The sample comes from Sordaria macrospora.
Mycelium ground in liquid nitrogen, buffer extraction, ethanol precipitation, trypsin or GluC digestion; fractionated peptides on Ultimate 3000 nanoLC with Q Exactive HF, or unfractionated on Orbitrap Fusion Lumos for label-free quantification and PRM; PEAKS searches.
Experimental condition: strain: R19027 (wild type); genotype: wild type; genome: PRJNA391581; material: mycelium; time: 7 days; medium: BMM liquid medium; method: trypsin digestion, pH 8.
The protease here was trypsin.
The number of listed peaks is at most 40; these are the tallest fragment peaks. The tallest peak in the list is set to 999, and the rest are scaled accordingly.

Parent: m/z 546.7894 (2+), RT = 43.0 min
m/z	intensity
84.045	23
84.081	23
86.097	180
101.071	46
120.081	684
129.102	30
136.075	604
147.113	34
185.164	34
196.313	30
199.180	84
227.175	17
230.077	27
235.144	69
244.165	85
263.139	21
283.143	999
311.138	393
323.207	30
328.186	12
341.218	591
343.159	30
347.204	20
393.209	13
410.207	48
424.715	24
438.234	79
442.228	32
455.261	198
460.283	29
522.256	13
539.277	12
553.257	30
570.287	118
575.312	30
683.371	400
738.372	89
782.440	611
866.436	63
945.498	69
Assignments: 147.113 y1 +K | 244.165 y2 +P | 341.218 y3 +P | 455.261 y4 +N | 570.287 y5 +D | 683.371 y6 +L | 782.440 y7 +V | 945.498 y8 +Y | 311.138 b2 +FY | 410.207 b3 +V | 129.102 y1-H2O | 323.207 y3-H2O | 438.234 y4-NH3 | 553.257 y5-NH3 | 283.143 a2 | 230.077 int. DN | 235.144 int. YV-CO | 263.139 int. YV | 328.186 int. VLD | 343.159 int. LDN | 442.228 int. VLDN | 84.081 imm. K-NH3 | 86.097 imm. L/I | 120.081 imm. F | 136.075 imm. Y
Candidate: FYVLDNPPK (confident)
Mods: none; Error: -0.8 ppm; Intensity explained: 91%; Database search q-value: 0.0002; Protein match: NADH-cytochrome b5 reductase (SMACR_02843, A0A8S8ZPZ1); Position in protein: 265-273; Organism: Sordaria macrospora